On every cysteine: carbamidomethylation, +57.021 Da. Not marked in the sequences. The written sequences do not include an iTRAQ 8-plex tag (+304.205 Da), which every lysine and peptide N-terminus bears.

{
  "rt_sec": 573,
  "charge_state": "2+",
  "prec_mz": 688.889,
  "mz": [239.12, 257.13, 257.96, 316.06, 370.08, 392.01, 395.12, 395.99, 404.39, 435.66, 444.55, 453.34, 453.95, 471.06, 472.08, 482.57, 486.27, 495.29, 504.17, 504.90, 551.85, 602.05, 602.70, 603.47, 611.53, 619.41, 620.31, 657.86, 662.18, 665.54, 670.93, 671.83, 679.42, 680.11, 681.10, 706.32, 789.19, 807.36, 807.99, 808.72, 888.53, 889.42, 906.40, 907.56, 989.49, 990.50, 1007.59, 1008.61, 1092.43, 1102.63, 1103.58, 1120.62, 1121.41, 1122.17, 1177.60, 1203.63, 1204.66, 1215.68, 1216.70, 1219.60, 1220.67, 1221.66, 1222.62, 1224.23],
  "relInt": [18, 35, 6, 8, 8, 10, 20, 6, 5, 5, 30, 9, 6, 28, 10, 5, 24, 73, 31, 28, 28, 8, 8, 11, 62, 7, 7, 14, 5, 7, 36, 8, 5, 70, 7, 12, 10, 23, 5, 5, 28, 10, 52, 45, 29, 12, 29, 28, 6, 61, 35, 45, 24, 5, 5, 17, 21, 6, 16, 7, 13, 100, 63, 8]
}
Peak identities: 257.13 y2, 370.08 y3, 471.06 y4, 392.01 b1, 619.41 b3, 706.32 b4, 807.36 b5, 906.40 b6, 1007.59 b7, 1120.62 b8, 1221.66 b9, 239.12 y2-18, 888.53 b6-18, 989.49 b7-18, 1102.63 b8-18, 1203.63 b9-18, 1204.66 b9-17, 680.11 parent-18^2+, 472.08 y4 isotope, 1103.58 b8-18 isotope, 1222.62 b9 isotope
Possible peptides:
#1 SLNSTVTITH: very strong
Modifications: only the fixed ones
Backbone bonds with an ion: 8 of 9
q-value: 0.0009
Protein: C-1-tetrahydrofolate synthase, cytoplasmic (ADE3, P07245)
Protein's organism: Saccharomyces cerevisiae

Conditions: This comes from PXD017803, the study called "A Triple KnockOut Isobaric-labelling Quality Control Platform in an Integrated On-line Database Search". The sample was taken from Saccharomyces cerevisiae. The sample was digested using trypsin. The spectra were recorded with CID fragmentation. The fragment scans are low resolution (about ±0.5 m/z).